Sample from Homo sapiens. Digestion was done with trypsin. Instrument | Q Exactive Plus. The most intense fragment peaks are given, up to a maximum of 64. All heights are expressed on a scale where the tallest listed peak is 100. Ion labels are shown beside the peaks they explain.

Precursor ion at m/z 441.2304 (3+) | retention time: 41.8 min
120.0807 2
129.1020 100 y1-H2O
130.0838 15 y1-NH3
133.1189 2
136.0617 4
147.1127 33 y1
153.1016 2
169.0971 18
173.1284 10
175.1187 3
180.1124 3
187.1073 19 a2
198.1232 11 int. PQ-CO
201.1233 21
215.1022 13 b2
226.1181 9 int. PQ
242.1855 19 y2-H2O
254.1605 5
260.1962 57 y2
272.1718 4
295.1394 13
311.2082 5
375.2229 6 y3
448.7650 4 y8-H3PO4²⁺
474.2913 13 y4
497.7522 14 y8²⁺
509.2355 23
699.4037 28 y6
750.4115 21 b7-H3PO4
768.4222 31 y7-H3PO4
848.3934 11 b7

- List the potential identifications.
  VDLKS(+79.97)PQVDIK
Est. probability: 0.99
Other contenders: none

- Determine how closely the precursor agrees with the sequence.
  Compared with the calculated m/z (441.2303), the error amounts to +0.3 ppm.

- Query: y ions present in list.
  y1, y2, y3, y4, y6 and y8.